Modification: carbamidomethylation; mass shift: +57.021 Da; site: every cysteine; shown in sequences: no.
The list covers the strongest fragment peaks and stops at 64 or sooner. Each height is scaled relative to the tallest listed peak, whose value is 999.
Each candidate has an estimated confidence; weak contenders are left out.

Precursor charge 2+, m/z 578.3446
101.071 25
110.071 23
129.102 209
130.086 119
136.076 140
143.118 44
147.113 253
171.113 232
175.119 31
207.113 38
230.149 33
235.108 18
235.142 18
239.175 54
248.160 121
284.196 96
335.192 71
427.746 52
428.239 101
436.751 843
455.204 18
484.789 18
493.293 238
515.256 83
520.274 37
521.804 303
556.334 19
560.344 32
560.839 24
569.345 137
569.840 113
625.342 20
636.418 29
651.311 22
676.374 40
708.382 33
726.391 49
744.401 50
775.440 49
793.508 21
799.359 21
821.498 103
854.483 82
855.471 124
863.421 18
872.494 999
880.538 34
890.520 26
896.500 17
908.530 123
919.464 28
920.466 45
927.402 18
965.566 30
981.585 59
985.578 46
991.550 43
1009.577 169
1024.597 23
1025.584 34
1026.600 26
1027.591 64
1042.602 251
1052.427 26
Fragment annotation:
m/z 147.113: y(1)
m/z 248.160: y(2)
m/z 335.192: y(3)
m/z 520.274: y(5)
m/z 676.374: y(6)
m/z 775.440: y(7)
m/z 872.494: y(8)
m/z 436.751: y(8)++
m/z 985.578: y(9)
m/z 493.293: y(9)++
m/z 1042.602: y(10)
m/z 521.804: y(10)++
m/z 171.113: b(2)
m/z 284.196: b(3)
m/z 636.418: b(6)
m/z 821.498: b(8)
m/z 908.530: b(9)
m/z 1009.577: b(10)
m/z 129.102: y(1)-H2O
m/z 130.086: y(1)-NH3
m/z 230.149: y(2)-H2O
m/z 854.483: y(8)-H2O
m/z 855.471: y(8)-NH3
m/z 427.746: y(8)-H2O++
m/z 428.239: y(8)-NH3++
m/z 1024.597: y(10)-H2O
m/z 890.520: b(9)-H2O
m/z 143.118: a(2)
m/z 793.508: a(8)
m/z 880.538: a(9)
m/z 981.585: a(10)
m/z 569.345: precursor-H2O++
m/z 625.342: internal PVRGQS
m/z 101.071: immonium Q
Possible sequences:
1. IGLPVRGQSTK (99%)
PTMs: none; Chemical formula: C50H90N16O15; Calculated monoisotopic mass: 1154.6772 Da; Precursor error: -2.2 ppm; Explained intensity: 82%; Bond coverage: 9 of 10; Residues whose order the peaks leave open: G7-Q8

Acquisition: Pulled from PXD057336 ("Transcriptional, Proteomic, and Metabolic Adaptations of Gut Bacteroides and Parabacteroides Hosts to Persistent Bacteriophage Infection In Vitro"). Proteins were cut into peptides with trypsin. Recorded with HCD fragmentation (instrument: Orbitrap Exploris 480).